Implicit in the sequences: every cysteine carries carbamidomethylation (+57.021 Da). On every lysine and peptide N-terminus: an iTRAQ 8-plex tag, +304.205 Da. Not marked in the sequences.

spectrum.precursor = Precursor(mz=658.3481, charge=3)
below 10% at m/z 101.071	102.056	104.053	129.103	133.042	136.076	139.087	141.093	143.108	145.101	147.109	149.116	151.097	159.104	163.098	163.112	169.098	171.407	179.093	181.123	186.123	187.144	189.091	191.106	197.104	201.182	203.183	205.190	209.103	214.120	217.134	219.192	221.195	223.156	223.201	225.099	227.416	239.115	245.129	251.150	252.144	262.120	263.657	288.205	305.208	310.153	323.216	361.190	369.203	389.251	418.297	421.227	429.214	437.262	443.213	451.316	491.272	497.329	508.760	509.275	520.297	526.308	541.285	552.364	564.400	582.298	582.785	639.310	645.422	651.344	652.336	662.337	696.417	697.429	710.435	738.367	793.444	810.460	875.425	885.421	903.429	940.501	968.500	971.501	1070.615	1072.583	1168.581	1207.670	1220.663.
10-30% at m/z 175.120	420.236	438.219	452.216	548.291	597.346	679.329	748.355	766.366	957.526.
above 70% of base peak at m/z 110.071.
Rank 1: DQMSHLFNVAHTLR
Confidence in the match: high
Modified residues: only the fixed ones
Monoisotopic mass: 1972.0256 Da
Cleavages seen: 13 of 13
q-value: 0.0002
Measured neutral mass: 1972.022 Da
Order not fixed by the main ion series: none
Assignments:
175.120	y1 +R
288.205	y2 +L
389.251	y3 +T
526.308	y4 +H
263.657	y4^2
597.346	y5 +A
696.417	y6 +V
810.460	y7 +N
957.526	y8 +F
1070.615	y9 +L
1207.670	y10 +H
420.236	b1 +D
548.291	b2 +Q
679.329	b3 +M
766.366	b4 +S
903.429	b5 +H
452.216	b5^2
508.760	b6^2 +L
582.298	b7^2 +F
639.310	b8^2 +N
186.123	y3-H2O^2
509.275	y4-NH3
793.444	y7-NH3
940.501	y8-NH3
748.355	b4-H2O
885.421	b5-H2O
443.213	b5-H2O^2
520.297	a2
651.344	a3
652.336	p-H2O^3
197.104	SH-CO internal
209.103	AH internal
214.120	NV internal
223.156	HL-CO internal
225.099	SH internal
239.115	HT internal
251.150	HL internal
262.120	FN internal
310.153	AHT internal
101.071	immonium Q
104.053	immonium M
110.071	immonium H

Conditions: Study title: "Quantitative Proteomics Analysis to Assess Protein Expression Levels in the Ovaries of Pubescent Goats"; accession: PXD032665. The material is from Capra hircus. Conditions of this sample: strain: Anhui white goat; material: ovary; itraq mix: prepubertal and pubertal ovaries. Enzyme used for proteolysis: trypsin. These spectra were measured on Q Exactive HF.